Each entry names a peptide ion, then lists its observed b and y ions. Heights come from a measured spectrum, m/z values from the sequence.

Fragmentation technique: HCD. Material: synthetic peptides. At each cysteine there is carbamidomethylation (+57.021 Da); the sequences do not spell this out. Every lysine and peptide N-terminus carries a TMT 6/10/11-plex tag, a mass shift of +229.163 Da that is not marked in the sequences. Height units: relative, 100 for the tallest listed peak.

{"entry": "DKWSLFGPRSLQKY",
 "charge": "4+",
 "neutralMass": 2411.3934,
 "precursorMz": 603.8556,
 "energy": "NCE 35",
 "ms2": [[345.1971, 33, "b1"], [351.7312, 67, "b2++"], [488.2868, 33, "b4++"], [515.9696, 33, "b9+++"], [539.3391, 67, "y2"], [544.8289, 67, "b5++"], [589.3481, 33, "y8++"], [618.3631, 67, "b6++"], [646.8738, 67, "b7++"], [662.8824, 33, "y9++"], [667.3976, 33, "y3"], [690.0751, 100, "y13+++"], [762.9404, 33, "y11++"]]}

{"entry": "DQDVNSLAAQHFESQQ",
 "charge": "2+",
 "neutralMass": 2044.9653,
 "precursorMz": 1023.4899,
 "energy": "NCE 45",
 "ms2": [[345.1971, 53, "b1"], [473.2557, 15, "b2"], [588.2827, 100, "b3"], [687.3511, 30, "b4"], [801.3940, 31, "b5"], [888.4260, 39, "b6"], [1001.5101, 15, "b7"], [1072.5472, 16, "b8"], [1143.5844, 7, "b9"], [1271.6429, 3, "b10"]]}

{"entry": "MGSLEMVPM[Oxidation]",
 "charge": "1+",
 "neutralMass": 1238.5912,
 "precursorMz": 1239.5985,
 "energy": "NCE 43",
 "ms2": [[166.0532, 5, "y1"], [263.1060, 11, "y2"], [361.2107, 19, "b1"], [418.2321, 19, "b2"], [505.2642, 66, "b3"], [618.3483, 44, "b4"], [747.3909, 100, "b5"], [977.4998, 1, "b7"]]}

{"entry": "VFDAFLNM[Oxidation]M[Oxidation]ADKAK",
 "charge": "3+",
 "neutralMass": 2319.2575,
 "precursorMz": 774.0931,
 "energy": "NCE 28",
 "ms2": [[329.2386, 34, "b1"], [376.2757, 19, "y1"], [402.7890, 100, "y3++"], [447.3128, 9, "y2"], [460.3025, 6, "y4++"], [476.3070, 9, "b2"], [495.8210, 9, "y5++"], [591.3340, 47, "b3"], [642.8564, 6, "y7++"], [662.3711, 9, "b4"], [699.8779, 6, "y8++"], [756.4199, 6, "y9++"], [804.5707, 4, "y3"], [809.4395, 13, "b5"], [829.9542, 4, "y10++"], [865.4727, 28, "y11++"], [919.5977, 2, "y4"], [922.5236, 11, "b6"], [922.9861, 4, "y12++"], [937.4833, 2, "b12++"], [990.6348, 4, "y5"], [996.5204, 13, "y13++"], [1036.5665, 4, "b7"], [1516.7014, 2, "b11"]]}

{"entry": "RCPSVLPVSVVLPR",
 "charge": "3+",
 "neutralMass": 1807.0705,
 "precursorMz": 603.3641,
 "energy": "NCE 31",
 "ms2": [[175.1190, 6, "y1"], [272.1717, 6, "y2"], [273.6546, 6, "b2++"], [365.6970, 11, "b4++"], [385.2558, 7, "y3"], [386.2713, 3, "b1"], [415.2312, 32, "b5++"], [433.7766, 23, "y8++"], [471.7733, 87, "b6++"], [484.3242, 14, "y4"], [490.3186, 3, "y9++"], [520.2996, 20, "b7++"], [569.8339, 20, "b8++"], [583.3926, 8, "y5"], [613.3499, 17, "b9++"], [662.8841, 15, "b10++"], [670.4246, 52, "y6"], [712.4183, 20, "b11++"], [768.9603, 8, "b12++"], [769.4930, 21, "y7"], [817.4867, 1, "b13++"], [829.4552, 17, "b5"], [866.5458, 100, "y8"], [942.5392, 30, "b6"], [979.6299, 10, "y9"], [1078.6982, 3, "y10"], [1138.6604, 1, "b8"], [1262.7831, 6, "y12"]]}

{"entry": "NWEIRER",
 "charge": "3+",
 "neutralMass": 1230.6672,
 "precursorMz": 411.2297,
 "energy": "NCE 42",
 "ms2": [[175.1190, 70, "y1"], [230.6350, 6, "y3++"], [287.1770, 75, "y4++"], [304.1616, 31, "y2"], [344.2131, 100, "b1"], [351.6983, 4, "y5++"], [444.7379, 8, "y6++"], [460.2627, 2, "y3"], [464.7637, 2, "b5++"], [529.2850, 4, "b6++"], [530.2924, 32, "b2"], [573.3467, 2, "y4"], [659.3350, 14, "b3"], [702.3893, 1, "y5"], [772.4191, 2, "b4"], [888.4686, 1, "y6"]]}